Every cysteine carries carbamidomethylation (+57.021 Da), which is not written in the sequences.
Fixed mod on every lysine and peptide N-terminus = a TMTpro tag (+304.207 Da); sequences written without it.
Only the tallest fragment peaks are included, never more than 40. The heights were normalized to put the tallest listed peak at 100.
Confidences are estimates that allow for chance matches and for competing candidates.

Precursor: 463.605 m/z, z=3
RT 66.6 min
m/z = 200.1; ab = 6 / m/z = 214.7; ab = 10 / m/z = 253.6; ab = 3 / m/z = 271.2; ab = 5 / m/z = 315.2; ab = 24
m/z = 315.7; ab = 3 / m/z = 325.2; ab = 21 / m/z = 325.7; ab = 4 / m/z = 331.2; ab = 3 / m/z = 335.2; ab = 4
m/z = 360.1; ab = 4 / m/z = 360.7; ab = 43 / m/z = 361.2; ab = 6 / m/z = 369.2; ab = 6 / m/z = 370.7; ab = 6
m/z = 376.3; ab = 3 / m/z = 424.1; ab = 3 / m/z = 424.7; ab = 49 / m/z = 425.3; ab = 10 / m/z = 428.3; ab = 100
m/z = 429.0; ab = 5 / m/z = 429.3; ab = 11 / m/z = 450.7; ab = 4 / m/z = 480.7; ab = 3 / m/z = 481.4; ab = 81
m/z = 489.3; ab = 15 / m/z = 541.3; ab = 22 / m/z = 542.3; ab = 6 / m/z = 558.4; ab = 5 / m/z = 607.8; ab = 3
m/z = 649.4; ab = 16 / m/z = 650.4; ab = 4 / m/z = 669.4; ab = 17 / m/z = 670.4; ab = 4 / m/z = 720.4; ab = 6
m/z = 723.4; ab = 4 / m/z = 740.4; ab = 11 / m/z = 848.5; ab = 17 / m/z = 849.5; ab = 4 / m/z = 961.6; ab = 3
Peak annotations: 331.2 [y3 +GVR], 428.3 [y4 +P], 214.7 [y4++], 541.3 [y5 +L], 271.2 [y5++], 669.4 [y6 +Q], 335.2 [y6++], 740.4 [y7 +A], 370.7 [y7++], 450.7 [y8++ +C], 376.3 [b1 +A], 489.3 [b2 +I], 649.4 [b3 +C], 325.2 [b3++], 720.4 [b4 +A], 360.7 [b4++], 848.5 [b5 +Q], 424.7 [b5++], 961.6 [b6 +L], 481.4 [b6++], 558.4 [b8++ +PG], 607.8 [b9++ +V], 723.4 [y7-NH3], 542.3 [y5 iso1], 650.4 [b3 iso1], 670.4 [y6 iso1], 849.5 [b5 iso1]
Hits:
1. AICAQLPGVR: 0.99
Theoretical neutral mass: 1387.7930 Da
Backbone bonds with an ion: 9 of 9
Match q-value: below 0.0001
Source protein: alanine--glyoxylate transaminase (KY5_6702, A0A291QIU6)
Location: 340-349
Organism: Streptomyces formicae
Observed mass: 1387.793 Da
Residues whose order the peaks leave open: none

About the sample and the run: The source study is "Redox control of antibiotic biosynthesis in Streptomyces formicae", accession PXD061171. The sample derives from Streptomyces formicae. Experimental condition: material: whole-cell biomass; medium: SFM agar; time: 5 days growth. Protein cleavage by trypsin. Instrument = Orbitrap Eclipse; fragmentation = CID. Fragment tolerance: 0.5 m/z.